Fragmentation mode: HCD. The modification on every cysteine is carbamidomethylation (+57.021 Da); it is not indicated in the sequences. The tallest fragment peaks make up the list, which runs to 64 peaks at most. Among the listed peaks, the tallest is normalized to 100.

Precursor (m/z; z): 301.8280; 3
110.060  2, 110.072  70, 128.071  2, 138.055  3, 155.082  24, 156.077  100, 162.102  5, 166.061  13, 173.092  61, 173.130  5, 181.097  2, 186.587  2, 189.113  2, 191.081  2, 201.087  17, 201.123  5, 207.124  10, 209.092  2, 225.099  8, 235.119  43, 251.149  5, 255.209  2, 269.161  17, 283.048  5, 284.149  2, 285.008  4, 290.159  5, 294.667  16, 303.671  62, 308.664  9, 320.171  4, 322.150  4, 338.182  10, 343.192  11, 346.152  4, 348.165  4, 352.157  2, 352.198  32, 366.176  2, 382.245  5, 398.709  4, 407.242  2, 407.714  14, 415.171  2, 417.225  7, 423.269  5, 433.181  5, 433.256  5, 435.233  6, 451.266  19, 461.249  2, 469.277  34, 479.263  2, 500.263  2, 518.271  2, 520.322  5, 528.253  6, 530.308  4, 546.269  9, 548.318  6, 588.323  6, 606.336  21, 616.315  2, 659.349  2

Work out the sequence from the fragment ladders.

From precursor m/z 301.8280 and charge 3+, the neutral mass comes to 902.462 Da.

The y-ion series, read from the C-terminus, with a start of 19.018 (water plus a proton):
y1 156.077: +137.059 = H
y2 269.161: +113.084 = L/I
y3 382.245: +113.084 = L/I
y4 469.277: +87.032 = S
y5 606.336: +137.059 = H
MH+ exceeds the last y ion by 297.13, corresponding to a gap of unknown composition

From these steps alone: [gap 297.13]HSLLH. Leu and Ile weigh the same, so both are written L.

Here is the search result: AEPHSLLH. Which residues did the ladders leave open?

- AEP: calculated 297.132, observed 297.13
Calculated mass 902.461 Da; observed 902.462 Da.

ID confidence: 99%
Peak labels:
y1	156.077
immonium H	110.072
y5(2+)	303.671
a2	173.092
int. PH	235.119
y4	469.277
y6(2+)	352.198
y5	606.336
y4-18	451.266
b2	201.087
y2	269.161
y5-18(2+)	294.667
y7-18(2+)	407.714
y6-18(2+)	343.192
int. PH-28	207.124
int. HSL	338.182
int. HS	225.099
int. PHSL	435.233
int. PHSLL	548.318
y5-18	588.323
int. SL	201.123
y3	382.245
int. SL-28	173.130
y2-18	251.149
int. HSL-18	320.171
int. PHS	322.150